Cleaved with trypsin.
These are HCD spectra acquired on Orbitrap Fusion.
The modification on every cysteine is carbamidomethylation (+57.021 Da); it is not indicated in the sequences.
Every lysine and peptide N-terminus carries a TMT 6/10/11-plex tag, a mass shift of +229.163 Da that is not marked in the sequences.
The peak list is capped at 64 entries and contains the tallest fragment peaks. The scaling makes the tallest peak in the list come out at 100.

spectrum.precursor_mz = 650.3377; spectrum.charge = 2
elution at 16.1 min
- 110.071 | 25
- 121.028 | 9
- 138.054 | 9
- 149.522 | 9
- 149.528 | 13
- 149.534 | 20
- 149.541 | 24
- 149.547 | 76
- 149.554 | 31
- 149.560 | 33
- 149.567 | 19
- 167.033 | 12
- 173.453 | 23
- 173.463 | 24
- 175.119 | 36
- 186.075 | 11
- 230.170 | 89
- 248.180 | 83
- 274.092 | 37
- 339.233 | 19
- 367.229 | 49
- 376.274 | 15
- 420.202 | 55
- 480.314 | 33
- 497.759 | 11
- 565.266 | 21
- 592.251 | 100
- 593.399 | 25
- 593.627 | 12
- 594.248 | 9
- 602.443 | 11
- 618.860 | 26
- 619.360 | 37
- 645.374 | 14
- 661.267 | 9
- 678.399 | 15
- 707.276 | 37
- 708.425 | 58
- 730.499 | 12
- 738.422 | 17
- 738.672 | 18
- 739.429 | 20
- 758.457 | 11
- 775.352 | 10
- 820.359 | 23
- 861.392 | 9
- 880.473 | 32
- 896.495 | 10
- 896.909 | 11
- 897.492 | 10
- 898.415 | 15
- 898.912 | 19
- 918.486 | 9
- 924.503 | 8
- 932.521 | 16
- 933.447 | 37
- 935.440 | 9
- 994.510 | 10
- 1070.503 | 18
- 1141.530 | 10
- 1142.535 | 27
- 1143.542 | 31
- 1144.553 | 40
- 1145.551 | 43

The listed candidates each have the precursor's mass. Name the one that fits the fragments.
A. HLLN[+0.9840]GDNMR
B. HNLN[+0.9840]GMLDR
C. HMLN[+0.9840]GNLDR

Selected: A, HLLN[+0.9840]GDNMR. Matching the b and y ions to the spectrum gives 13 for A, 3 for B and 3 for C.

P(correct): 99%
Explained peaks: 175.12 [y1]; 420.20 [y3]; 592.25 [y5]; 707.28 [y6]; 820.36 [y7]; 933.45 [y8]; 367.23 [b1]; 480.31 [b2]; 593.40 [b3]; 708.43 [b4]; 880.47 [b6]; 994.51 [b7]; 497.76 [b7++]; 339.23 [a1]; 110.07 [imm(H)]; 230.17 [intact tag]